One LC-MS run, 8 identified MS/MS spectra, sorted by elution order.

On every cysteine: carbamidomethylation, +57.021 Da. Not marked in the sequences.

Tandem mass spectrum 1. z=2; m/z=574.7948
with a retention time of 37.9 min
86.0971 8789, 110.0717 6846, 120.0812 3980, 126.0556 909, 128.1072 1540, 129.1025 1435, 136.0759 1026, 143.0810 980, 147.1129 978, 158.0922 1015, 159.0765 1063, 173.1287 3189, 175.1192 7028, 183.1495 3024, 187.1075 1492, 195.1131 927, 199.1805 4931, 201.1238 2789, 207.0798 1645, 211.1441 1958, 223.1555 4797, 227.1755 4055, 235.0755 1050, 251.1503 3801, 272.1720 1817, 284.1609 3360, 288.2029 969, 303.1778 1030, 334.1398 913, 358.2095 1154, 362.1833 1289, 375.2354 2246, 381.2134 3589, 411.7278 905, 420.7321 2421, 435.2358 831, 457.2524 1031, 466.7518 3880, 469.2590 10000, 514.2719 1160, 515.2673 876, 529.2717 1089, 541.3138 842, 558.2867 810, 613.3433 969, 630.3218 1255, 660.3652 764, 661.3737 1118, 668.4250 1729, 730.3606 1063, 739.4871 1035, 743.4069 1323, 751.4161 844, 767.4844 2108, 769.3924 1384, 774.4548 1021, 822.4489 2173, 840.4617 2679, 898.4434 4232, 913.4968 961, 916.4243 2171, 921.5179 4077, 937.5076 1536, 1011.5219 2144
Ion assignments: y1 +R = 175.12, y7 = 769.39, y8 +E = 898.44, y9 +L = 1011.52, b2 +HL = 251.15, y1-NH3 = 158.09, b3-H2O = 362.18, a2 = 223.16, imm. L/I = 86.10, imm. H = 110.07, imm. F = 120.08
Suggested sequence: HLETFAAFGR - 0.90
Theoretical neutral mass: 1147.5774 Da | Precursor mass error: -2.1 ppm | Measured neutral mass: 1147.575 Da | Order taken from the database: T4-G9
Likely co-fragmented peptide: PLPPLTPEQR, 2+, precursor 574.33. Ions: b2 = 211.14, y2 = 303.18, y4 = 529.27, y5 = 630.32, y6 = 743.41, y7 = 840.46, y8 = 937.51

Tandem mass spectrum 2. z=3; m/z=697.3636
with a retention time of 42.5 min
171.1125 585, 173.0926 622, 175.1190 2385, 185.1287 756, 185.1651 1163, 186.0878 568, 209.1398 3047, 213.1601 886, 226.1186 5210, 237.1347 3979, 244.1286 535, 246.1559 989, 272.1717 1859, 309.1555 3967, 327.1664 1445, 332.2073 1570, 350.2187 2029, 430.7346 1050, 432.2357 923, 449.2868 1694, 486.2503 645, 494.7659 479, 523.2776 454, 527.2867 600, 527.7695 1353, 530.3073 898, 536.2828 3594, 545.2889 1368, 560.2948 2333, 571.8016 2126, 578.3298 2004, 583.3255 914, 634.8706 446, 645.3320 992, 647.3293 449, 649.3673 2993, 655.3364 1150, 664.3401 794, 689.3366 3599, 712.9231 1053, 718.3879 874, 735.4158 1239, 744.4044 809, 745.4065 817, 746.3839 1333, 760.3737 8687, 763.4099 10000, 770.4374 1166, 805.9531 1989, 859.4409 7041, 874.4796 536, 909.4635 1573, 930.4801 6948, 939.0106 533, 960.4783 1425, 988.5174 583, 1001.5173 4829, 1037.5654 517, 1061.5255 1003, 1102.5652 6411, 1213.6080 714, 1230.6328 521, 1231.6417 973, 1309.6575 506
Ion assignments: y1 +R = 175.12, y2 +A = 246.16, y3 +W = 432.24, y4 +Q = 560.29, y5 +E = 689.34, y6 +A = 760.37, y7 +V = 859.44, y8 +A = 930.48, y9 +A = 1001.52, y10 +T = 1102.57, y11 +Q = 1230.63, y12++ +P = 664.34, b2 +HV = 237.13, b3 +I = 350.22, b4 +V = 449.29, b5 +E = 578.33, b6 +A = 649.37, b7 +N = 763.41, b8++ +P = 430.73, b9 +Q = 988.52, b9++ = 494.77, b10++ +T = 545.29, b12 +AA = 1231.64, y12-H2O = 1309.66, y12-H2O++ = 655.34, b3-H2O = 332.21, b7-H2O = 745.41, b7-NH3 = 746.38, b9-NH3++ = 486.25, b10-H2O++ = 536.28, b11-H2O++ = 571.80, a2 = 209.14, a7 = 735.42, internal AV = 171.11, internal TA = 173.09, internal VI-CO = 185.17, internal AN = 186.09, internal VI = 213.16, internal PQ = 226.12, internal TAA = 244.13, internal PQT-H2O = 309.16, internal PQT = 327.17
Suggested sequence: HVIVEANPQTAAVAEQWAR - 0.99
Theoretical neutral mass: 2089.0705 Da | Precursor mass error: -0.7 ppm | Measured neutral mass: 2089.069 Da | Order taken from the database: H1-V2

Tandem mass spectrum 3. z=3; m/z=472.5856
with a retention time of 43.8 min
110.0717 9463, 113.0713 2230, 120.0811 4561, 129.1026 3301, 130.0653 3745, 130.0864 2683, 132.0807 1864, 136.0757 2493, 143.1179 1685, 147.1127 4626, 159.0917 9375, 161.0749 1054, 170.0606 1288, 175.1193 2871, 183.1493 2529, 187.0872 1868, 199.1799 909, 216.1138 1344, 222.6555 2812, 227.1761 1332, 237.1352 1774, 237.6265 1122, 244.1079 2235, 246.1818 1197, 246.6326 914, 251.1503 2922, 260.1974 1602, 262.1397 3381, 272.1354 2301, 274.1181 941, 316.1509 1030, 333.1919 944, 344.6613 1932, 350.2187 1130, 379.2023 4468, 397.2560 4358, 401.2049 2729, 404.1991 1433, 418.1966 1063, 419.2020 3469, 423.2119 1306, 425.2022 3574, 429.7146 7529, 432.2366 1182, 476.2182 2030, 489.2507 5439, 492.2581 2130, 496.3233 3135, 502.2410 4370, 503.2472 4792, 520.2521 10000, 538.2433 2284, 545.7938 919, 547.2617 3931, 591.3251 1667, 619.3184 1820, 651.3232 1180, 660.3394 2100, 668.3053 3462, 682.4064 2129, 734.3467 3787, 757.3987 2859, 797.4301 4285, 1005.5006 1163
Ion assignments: y1 +K = 147.11, y2 +L = 260.20, y3 +H = 397.26, y4 +V = 496.32, y5 +W = 682.41, y6 +D = 797.43, b2 +RD = 272.14, b3 +F = 419.20, b4 +T = 520.25, b5 +V = 619.32, b6 +D = 734.35, y1-H2O = 129.10, y1-NH3 = 130.09, y5-NH3++ = 333.19, b4-H2O = 502.24, a4 = 492.26, a5 = 591.33, internal VH = 237.14, internal HL = 251.15, internal TVD = 316.15, internal VHL = 350.22, internal WVH = 423.21, internal DWVH = 538.24, imm. H = 110.07, imm. F = 120.08, imm. W = 159.09
Suggested sequence: RDFTVDWVHLK - 0.99
Theoretical neutral mass: 1414.7357 Da | Precursor mass error: -0.5 ppm | Measured neutral mass: 1414.735 Da | Order taken from the database: R1-D2

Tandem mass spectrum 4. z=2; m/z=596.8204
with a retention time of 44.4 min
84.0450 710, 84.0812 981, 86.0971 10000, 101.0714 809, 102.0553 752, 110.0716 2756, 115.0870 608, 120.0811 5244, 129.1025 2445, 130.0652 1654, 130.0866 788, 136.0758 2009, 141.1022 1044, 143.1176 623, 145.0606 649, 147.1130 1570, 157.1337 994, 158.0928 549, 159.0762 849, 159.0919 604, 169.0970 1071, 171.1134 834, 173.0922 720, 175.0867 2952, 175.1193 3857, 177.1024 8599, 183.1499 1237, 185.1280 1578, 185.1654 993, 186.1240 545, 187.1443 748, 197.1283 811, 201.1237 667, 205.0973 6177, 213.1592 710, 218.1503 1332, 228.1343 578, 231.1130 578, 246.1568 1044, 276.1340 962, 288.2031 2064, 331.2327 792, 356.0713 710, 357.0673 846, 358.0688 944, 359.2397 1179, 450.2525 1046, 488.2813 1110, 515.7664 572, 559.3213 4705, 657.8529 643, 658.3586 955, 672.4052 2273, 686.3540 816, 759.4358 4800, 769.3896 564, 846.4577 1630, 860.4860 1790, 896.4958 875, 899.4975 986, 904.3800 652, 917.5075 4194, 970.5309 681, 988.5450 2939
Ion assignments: y1 +R = 175.12, y2 +A = 246.16, y3 +I = 359.24, y4 +E = 488.28, y5 +A = 559.32, y6 +I = 672.41, y7 +S = 759.44, y8 +T = 860.49, y9 +G = 917.51, y10 +A = 988.55, b2 +GF = 205.10, b3 +A = 276.13, y1-NH3 = 158.09, y9-H2O = 899.50, y9-H2O++ = 450.25, y10-H2O = 970.53, a2 = 177.10, internal IA-CO = 157.13, internal GT = 159.08, internal IA = 185.13, internal SI = 201.12, imm. E-H2O = 84.05, imm. L/I = 86.10, imm. E = 102.06, imm. F = 120.08
Suggested sequence: GFAGTSIAEIAR - 0.99
Theoretical neutral mass: 1191.6248 Da | Precursor mass error: +1.2 ppm | Measured neutral mass: 1191.626 Da | Order taken from the database: G1-F2

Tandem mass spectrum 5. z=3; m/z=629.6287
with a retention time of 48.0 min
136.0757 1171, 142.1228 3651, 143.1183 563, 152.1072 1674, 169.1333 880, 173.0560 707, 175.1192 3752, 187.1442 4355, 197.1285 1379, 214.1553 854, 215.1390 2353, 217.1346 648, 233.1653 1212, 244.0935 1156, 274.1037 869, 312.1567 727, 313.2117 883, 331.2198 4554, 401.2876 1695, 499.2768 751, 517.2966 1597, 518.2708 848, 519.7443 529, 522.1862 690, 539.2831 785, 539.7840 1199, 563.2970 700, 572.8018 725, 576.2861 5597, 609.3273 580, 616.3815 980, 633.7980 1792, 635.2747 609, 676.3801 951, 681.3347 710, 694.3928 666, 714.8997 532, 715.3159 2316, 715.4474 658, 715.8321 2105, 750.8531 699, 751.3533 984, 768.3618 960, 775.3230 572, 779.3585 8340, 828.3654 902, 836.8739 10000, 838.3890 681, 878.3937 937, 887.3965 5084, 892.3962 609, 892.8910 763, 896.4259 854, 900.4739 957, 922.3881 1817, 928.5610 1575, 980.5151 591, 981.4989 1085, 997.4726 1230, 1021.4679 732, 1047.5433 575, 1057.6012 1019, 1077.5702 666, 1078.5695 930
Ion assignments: y1 +R = 175.12, y2 +R = 331.22, y8++ = 519.74, y9++ +L = 576.29, y10++ +D = 633.80, y12++ +AY = 750.85, y13++ +G = 779.36, y14++ +D = 836.87, y15++ +T = 887.40, b2 +LT = 215.14, y2-H2O = 313.21, y4-H2O = 499.28, y6-NH3 = 775.32, y7-NH3 = 922.39, y14-NH3++ = 828.37, y15-H2O++ = 878.39, b2-H2O = 197.13, b3-H2O = 312.16, a2 = 187.14, internal DG = 173.06, internal DGA = 244.09, internal TDG = 274.10, imm. Y = 136.08, y12++ 13C = 751.35
Suggested sequence: LTDGAYDLVFCDADRR - 0.99
Theoretical neutral mass: 1885.8629 Da | Precursor mass error: +0.7 ppm | Measured neutral mass: 1885.864 Da | Order taken from the database: A5-Y6, V9-D14

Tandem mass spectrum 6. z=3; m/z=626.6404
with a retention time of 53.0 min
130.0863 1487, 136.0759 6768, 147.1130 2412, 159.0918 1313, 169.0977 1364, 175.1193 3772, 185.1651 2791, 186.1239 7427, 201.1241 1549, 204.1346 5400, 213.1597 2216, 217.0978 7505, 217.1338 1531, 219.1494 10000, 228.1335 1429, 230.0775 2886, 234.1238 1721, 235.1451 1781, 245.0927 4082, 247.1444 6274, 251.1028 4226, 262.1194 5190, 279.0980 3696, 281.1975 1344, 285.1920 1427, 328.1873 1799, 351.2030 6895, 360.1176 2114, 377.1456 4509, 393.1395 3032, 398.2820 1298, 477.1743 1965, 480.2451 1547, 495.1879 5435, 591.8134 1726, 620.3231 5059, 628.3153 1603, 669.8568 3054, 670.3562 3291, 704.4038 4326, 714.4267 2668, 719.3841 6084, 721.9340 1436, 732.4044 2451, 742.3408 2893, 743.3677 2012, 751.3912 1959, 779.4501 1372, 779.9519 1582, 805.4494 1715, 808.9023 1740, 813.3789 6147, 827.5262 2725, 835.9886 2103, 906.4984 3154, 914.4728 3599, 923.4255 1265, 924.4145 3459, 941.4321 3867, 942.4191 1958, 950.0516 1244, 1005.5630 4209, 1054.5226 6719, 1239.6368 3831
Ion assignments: y1 +K = 147.11, y2 +G = 204.13, y3 +F = 351.20, y4 +E = 480.25, y6 +DF = 742.34, y7 +A = 813.38, y8 +Q = 941.43, y9 +L = 1054.52, y10++ +K = 591.81, y11 +G = 1239.64, y11++ = 620.32, y12++ +V = 669.86, y13++ +Y = 751.39, y14++ +D = 808.90, b2 +FN = 262.12, b3 +D = 377.15, y1-NH3 = 130.09, y2-H2O = 186.12, y8-H2O = 923.43, y8-NH3 = 924.41, b2-NH3 = 245.09, b3-NH3 = 360.12, a2 = 234.12, internal ND = 230.08, internal DY-CO = 251.10, internal DY = 279.10, internal VGK = 285.19, internal NDY = 393.14, imm. Y = 136.08, y12++ 13C = 670.36
Suggested sequence: FNDYVGKLQADFEFGK - 0.99
Theoretical neutral mass: 1876.8996 Da | Precursor mass error: -0.1 ppm | Measured neutral mass: 1876.899 Da | Order taken from the database: F1-N2, D11-F12

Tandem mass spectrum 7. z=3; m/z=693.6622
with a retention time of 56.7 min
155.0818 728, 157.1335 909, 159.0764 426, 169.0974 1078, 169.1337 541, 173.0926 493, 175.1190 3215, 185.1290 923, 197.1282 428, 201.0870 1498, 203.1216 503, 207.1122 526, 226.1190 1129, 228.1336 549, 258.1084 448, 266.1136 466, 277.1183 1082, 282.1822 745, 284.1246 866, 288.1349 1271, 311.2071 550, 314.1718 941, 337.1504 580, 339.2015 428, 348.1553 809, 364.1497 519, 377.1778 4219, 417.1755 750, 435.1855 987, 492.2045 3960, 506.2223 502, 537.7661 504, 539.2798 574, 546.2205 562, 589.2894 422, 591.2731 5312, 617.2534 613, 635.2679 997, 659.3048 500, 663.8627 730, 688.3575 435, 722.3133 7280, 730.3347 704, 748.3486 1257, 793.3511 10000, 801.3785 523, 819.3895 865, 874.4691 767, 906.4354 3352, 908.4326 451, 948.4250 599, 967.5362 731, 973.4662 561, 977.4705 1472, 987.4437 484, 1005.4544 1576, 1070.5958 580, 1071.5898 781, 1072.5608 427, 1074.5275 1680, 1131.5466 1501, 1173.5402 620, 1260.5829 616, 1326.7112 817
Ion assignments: y1 +R = 175.12, y3 +SD = 377.18, y4 +D = 492.20, y5 +V = 591.27, y6 +M = 722.31, y7 +A = 793.35, y8 +L = 906.44, y9 +A = 977.47, y10 +P = 1074.53, y10++ = 537.77, y11 +G = 1131.55, y12 +E = 1260.58, b2 +AS = 159.08, b4 +FE = 435.19, b5 +A = 506.22, b6 +E = 635.27, b7 +L = 748.35, b8 +A = 819.39, b9 +E = 948.43, b10 +G = 1005.45, b12 +PA = 1173.54, b3-H2O = 288.13, b4-H2O = 417.18, b6-H2O = 617.25, b7-H2O = 730.33, b8-H2O = 801.38, b10-H2O = 987.44, internal GP = 155.08, internal LA-CO = 157.13, internal PA = 169.10, internal EA-CO = 173.09, internal LA = 185.13, internal EA = 201.09, internal GPA = 226.12, internal AEG = 258.11, internal EGP-H2O = 266.11, internal FE = 277.12, internal PAL = 282.18, internal EGP = 284.12, internal AEL = 314.17, internal GPAL = 339.20, internal FEA = 348.16, internal SFE = 364.15
Suggested sequence: ASFEAELAEGPALAMVDSDR - 0.99
Theoretical neutral mass: 2077.9626 Da | Precursor mass error: +1.0 ppm | Measured neutral mass: 2077.965 Da | Order taken from the database: A1-S2, F3-E4, S18-D19

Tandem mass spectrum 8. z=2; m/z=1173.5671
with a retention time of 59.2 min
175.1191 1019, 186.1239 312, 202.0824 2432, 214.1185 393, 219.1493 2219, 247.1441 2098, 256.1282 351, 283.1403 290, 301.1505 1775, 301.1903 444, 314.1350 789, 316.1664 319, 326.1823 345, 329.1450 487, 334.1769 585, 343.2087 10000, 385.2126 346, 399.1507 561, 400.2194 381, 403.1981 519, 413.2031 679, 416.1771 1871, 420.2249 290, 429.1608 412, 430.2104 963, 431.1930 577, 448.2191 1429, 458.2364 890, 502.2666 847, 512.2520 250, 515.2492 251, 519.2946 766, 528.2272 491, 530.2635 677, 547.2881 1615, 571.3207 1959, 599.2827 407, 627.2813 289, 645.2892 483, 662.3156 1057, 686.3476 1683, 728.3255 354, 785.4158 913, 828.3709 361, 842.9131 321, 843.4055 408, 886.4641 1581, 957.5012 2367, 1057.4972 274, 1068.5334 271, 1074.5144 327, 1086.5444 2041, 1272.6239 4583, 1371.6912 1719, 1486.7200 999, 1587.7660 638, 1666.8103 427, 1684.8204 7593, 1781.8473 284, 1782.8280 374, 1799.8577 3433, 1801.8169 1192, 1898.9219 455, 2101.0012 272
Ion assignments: y1 +R = 175.12, y3 +PA = 343.21, y4 +D = 458.24, y5 +L = 571.32, y6 +D = 686.35, y7 +V = 785.42, y8 +T = 886.46, y9 +A = 957.50, y10 +E = 1086.54, y11 +W = 1272.62, y12 +V = 1371.69, y13 +D = 1486.72, y14 +T = 1587.77, y15 +P = 1684.82, y15++ = 842.91, y16 +D = 1799.86, y17 +V = 1898.92, b2 +FV = 247.14, b3 +S = 334.18, b4 +N = 448.22, b5 +V = 547.29, b6 +D = 662.32, b10 = 1074.51, y3-NH3 = 326.18, y10-H2O = 1068.53, y15-H2O = 1666.81, y16-H2O = 1781.85, y16-NH3 = 1782.83, b3-H2O = 316.17, b4-H2O = 430.21, b4-NH3 = 431.19, b5-NH3 = 530.26, b6-NH3 = 645.29, a2 = 219.15, a4 = 420.22, a5 = 519.29, internal NV-CO = 186.12, internal SN = 202.08, internal NV = 214.12, internal VSN-H2O = 283.14, internal VSN = 301.15, internal DPT = 314.14, internal NVD = 329.15, internal VSNV = 400.22, internal VDPT = 413.20, internal SNVD = 416.18, internal DPTD = 429.16, internal PTDVW = 599.28, internal PTDVWE = 728.33
Suggested sequence: FVSNVDPTDVWEATVDLDPAR - 0.99
Theoretical neutral mass: 2345.1176 Da | Precursor mass error: +0.9 ppm | Measured neutral mass: 2345.120 Da | Order taken from the database: F1-V2, P19-A20

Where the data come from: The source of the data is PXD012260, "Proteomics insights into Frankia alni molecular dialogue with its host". The sample was prepared from Frankia alni ACN14a. Experimental condition: strain: ACN14a. Digested with trypsin. Data were collected on Q Exactive.